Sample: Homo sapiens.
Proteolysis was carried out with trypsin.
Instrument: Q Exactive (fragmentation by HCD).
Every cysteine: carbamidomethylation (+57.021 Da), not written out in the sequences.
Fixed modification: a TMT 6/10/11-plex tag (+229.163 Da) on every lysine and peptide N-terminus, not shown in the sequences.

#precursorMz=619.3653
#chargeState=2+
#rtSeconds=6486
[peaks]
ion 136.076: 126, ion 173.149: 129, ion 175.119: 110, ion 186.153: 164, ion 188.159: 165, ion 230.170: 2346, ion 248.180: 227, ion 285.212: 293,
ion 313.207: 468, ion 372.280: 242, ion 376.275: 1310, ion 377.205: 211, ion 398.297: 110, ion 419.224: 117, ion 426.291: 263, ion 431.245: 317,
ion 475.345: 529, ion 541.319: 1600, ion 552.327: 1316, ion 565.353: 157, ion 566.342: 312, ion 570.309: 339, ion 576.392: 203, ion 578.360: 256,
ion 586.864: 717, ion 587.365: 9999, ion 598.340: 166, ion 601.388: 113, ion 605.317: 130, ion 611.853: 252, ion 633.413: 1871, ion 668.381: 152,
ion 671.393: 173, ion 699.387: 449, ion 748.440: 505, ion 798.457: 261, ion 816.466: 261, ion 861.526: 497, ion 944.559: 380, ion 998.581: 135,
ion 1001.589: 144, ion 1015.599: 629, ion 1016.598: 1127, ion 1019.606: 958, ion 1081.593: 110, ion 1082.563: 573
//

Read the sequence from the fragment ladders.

The 2+ precursor ion, m/z 619.3653, has neutral mass 1236.716 Da.

The y series is read from the C-terminus and starts from water plus a proton (19.018):
y1 376.275: +357.257 = K(+229.16)
y2 475.345: +99.070 = V
y3 576.392: +101.047 = T
y4 633.413: +57.021 = G
y5 748.440: +115.027 = D
y6 861.526: +113.086 = L/I
Difference between MH+ and the last y ion: 376.20 = M(+15.99) with the terminal +229.16

b series | from N-terminus | start H+ (1.007):
b1 377.205: +376.198 = M(+15.99) with the terminal +229.16
b3 605.317: +228.112 = a gap, perhaps D + L/I, or E + V, or M + P

Assigned peptide M[Oxidation]LDGTVK, theoretical mass 1236.715 Da. These steps cannot tell L from I.

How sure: 99%
Assignments: y1 376.275 | y2 475.345 | y3 576.392 | y4 633.413 | y5 748.440 | y6 861.526 | b1 377.205 | b3 605.317 | b2-64 426.291 | b3-64 541.319 | b4-64 598.340 | b5-64 699.387 | b6-64 798.457 | p-64^2 587.365 | whole tag 230.170